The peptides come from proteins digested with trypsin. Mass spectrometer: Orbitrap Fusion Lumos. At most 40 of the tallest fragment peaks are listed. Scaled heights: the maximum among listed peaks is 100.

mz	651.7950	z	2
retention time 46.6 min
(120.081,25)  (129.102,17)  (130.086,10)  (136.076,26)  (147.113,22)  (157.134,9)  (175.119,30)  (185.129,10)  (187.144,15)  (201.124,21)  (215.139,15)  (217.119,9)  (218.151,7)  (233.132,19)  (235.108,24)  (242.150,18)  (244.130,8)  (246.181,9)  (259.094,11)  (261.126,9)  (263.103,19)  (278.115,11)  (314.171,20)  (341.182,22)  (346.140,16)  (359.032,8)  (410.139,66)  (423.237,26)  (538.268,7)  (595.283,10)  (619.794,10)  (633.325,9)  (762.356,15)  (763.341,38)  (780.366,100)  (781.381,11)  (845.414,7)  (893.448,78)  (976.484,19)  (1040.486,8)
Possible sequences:
- DFM[Oxidation]IQGGDFTR (very high)
PTMs: oxidation on M3
Intensity explained: 66%
Bond coverage: 7 of 10
Assigned peaks:
(120.081,25) [Imm-F]  (129.102,17) [?]  (130.086,10) [?]  (136.076,26) [?]  (147.113,22) [?]  (157.134,9) [?]  (175.119,30) [y1]  (185.129,10) [?]  (187.144,15) [?]  (201.124,21) [?]  (215.139,15) [?]  (217.119,9) [?]  (218.151,7) [?]  (233.132,19) [int(M[Oxidation]I-CO)]  (235.108,24) [a2]  (242.150,18) [int(IQ)]  (244.130,8) [?]  (246.181,9) [?]  (259.094,11) [?]  (261.126,9) [int(M[Oxidation]I)]  (263.103,19) [b2]  (278.115,11) [?]  (314.171,20) [?]  (341.182,22) [?]  (346.140,16) [b3-CH4SO]  (359.032,8) [?]  (410.139,66) [b3]  (423.237,26) [y3]  (538.268,7) [y4]  (595.283,10) [y5]  (619.794,10) [parent-CH4SO²⁺]  (633.325,9) [?]  (762.356,15) [y7-H2O]  (763.341,38) [y7-NH3]  (780.366,100) [y7]  (781.381,11) [?]  (845.414,7) [?]  (893.448,78) [y8]  (976.484,19) [y9-CH4SO]  (1040.486,8) [y9]